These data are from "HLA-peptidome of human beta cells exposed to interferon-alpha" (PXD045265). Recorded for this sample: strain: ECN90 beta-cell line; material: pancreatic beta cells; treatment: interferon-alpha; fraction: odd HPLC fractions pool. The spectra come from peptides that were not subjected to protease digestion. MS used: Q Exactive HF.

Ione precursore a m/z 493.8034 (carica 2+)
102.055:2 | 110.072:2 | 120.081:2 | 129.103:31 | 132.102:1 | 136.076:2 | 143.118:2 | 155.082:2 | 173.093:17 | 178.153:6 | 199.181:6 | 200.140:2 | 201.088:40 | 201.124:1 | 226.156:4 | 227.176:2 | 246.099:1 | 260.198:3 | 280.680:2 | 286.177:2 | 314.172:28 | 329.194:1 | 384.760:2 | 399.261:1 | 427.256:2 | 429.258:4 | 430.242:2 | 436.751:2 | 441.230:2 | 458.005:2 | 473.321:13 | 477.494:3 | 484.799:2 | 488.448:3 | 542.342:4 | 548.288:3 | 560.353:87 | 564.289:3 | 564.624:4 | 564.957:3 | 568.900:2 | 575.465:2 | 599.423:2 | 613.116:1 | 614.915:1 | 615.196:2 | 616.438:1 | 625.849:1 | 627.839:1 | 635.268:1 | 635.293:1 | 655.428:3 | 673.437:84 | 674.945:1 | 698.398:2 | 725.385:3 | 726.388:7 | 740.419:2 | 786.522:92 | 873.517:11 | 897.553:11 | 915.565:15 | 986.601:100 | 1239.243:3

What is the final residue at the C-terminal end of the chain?
It is leucine or isoleucine (L/I).

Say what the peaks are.
E immonium = 102.055, y1 = 132.102, a2 = 173.093, internal LL-CO = 199.181, b2 = 201.088, internal LS = 201.124, internal LL = 227.176, y2 = 260.198, y5 2+ = 280.680, a3 = 286.177, b3 = 314.172, y7-H2O 2+ = 384.760, a4 = 399.261, b4 = 427.256, internal SGRK = 429.258, y4 = 473.321, p-H2O 2+ = 484.799, y5-H2O = 542.342, y5 = 560.353, y6-H2O = 655.428, y6 = 673.437, y7 = 786.522, y8-H2O = 897.553, y8 = 915.565, p = 986.601

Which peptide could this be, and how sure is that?
AELLSGRKI
Conf.: highly likely, 90%
Alternative assignments: AELLSGKRL - less likely, 10%
Another sequence also explains some of the peaks.

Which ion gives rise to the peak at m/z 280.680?
It is y5 2+ at m/z 280.680: the last 5 residues (SGRKI), charge 2+.

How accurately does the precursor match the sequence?
The error is +0.2 ppm, given a calculated m/z of 493.8033.